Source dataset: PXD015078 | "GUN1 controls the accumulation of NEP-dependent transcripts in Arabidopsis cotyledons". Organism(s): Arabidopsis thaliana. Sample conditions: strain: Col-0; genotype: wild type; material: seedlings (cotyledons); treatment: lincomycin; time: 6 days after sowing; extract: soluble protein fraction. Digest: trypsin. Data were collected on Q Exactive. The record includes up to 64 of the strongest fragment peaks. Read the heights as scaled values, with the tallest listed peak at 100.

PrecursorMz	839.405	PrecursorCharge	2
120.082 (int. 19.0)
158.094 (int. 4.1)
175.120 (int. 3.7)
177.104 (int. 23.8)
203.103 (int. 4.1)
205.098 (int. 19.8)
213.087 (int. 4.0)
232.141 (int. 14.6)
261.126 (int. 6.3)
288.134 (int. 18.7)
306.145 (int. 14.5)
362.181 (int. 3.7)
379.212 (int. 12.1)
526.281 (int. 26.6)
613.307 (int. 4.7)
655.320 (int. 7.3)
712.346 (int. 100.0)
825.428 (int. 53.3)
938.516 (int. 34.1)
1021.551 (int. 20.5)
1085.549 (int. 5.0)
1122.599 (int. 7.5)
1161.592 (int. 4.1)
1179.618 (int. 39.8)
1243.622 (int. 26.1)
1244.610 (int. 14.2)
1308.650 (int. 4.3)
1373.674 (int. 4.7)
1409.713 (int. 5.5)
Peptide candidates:
1. GFTEGTM(+15.99)LIGEFFGR (99%)
Molecular formula: C76H112N18O23S; Calculated mass: 1676.7868 Da; Intensity explained: 93%; Bond coverage: 12 of 14; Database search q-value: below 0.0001; Order not fixed by the main ion series: G1-F2, G5-T6
Labelled peaks:
175.12  y1
232.14  y2
379.21  y3
526.28  y4
655.32  y5
712.35  y6
825.43  y7
938.52  y8
1085.55  y9
1243.62  y11
205.10  b2
306.15  b3
158.09  y1-NH3
362.18  y3-NH3
1021.55  y9-CH4SO
1122.60  y10-CH4SO
1179.62  y11-CH4SO
613.31  y11-H2O^2+
1409.71  y13-CH4SO
288.13  b3-H2O
177.10  a2
261.13  int. M(+15.99)L
120.08  Imm-F